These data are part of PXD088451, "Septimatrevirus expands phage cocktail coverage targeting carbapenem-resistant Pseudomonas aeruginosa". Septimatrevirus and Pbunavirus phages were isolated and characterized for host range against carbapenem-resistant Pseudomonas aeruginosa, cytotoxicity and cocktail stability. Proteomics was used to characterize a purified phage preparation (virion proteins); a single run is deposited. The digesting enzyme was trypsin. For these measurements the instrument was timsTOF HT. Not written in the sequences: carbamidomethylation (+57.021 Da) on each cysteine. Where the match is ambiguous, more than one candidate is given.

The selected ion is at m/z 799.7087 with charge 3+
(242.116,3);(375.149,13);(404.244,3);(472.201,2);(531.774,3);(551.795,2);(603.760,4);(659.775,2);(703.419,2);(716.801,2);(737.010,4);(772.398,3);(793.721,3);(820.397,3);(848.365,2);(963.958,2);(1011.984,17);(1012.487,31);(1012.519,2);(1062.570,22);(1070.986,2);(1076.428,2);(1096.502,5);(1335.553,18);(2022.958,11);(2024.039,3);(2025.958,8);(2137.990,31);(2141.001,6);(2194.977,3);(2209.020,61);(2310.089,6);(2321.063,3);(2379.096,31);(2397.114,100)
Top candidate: STADPSAEHFYEPDFWIISGK
Posterior probability: 99%
Mods: none | Elemental formula: C111H153N25O35 | Monoisotopic mass: 2396.0961 Da | Error: +3.4 ppm | Share of listed intensity explained: 82% | Bond coverage: 10 of 20 | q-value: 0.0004 | From protein: Minor head protein (A0AB39AIH1) | Protein positions: 229-249 | Cleavage: one end was not made by the enzyme | Stretches of unproven order: S6-Y11, D14-F15, W16-I17, I18-K21
Matched peaks: 242.116 b3-H2O | 375.149 b4 | 404.244 y4 | 472.201 b5 | 531.774 y9(2+) | 603.760 b11(2+) | 703.419 y6 | 716.801 b13(2+) | 737.010 y19(3+) | 772.398 PDFWII internal | 1011.984 y17(2+) | 1012.487 y17(2+)+i | 1062.570 y9 | 1096.502 y19-NH3(2+) | 1335.553 b12 | 2022.958 y17 | 2137.990 y18 | 2209.020 y19 | 2310.089 y20 | 2397.114 prec